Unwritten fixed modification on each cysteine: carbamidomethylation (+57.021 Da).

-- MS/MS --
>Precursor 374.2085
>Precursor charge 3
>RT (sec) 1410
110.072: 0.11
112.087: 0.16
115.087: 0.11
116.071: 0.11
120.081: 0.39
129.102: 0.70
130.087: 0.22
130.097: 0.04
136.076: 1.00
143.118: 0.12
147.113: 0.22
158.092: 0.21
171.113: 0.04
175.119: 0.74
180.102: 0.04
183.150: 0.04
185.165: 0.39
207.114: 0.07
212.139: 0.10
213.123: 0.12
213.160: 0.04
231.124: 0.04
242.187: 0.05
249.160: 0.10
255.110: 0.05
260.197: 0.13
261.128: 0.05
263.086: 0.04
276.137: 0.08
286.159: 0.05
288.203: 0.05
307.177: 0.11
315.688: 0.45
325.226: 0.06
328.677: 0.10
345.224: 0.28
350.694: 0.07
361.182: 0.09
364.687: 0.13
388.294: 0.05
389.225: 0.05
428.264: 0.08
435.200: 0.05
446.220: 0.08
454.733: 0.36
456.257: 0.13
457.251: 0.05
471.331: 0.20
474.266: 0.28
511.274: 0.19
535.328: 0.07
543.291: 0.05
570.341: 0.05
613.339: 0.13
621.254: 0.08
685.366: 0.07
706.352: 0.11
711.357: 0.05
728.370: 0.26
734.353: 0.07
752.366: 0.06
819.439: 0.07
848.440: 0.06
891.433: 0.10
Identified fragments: 175.119 = y1, 288.203 = y2, 345.224 = y3, 474.266 = y4, 315.688 = y5(2+), 454.733 = y7(2+), 511.274 = y8(2+), 213.160 = b2, 158.092 = y1-NH3, 456.257 = y4-H2O, 613.339 = y5-NH3, 307.177 = y5-NH3(2+), 728.370 = y6-NH3, 364.687 = y6-NH3(2+), 891.433 = y7-NH3, 446.220 = y7-NH3(2+), 185.165 = a2, 143.118 = int(GL-CO), 171.113 = int(GL), 435.200 = int(YDR), 112.087 = Imm-R-NH3, 136.076 = Imm-Y
Candidates, best first:
1. VLYDREGLR (0.99)
Mods: none
Formula: C49H81N15O15
Precursor error: +0.0 ppm
Matched intensity: 55%
Bond coverage: 7 of 8
Order not fixed by the main ion series: Y3-D4

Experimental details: Conditions of this sample: run type: standard. Spectra were acquired by HCD fragmentation. The peptides are synthetic standards.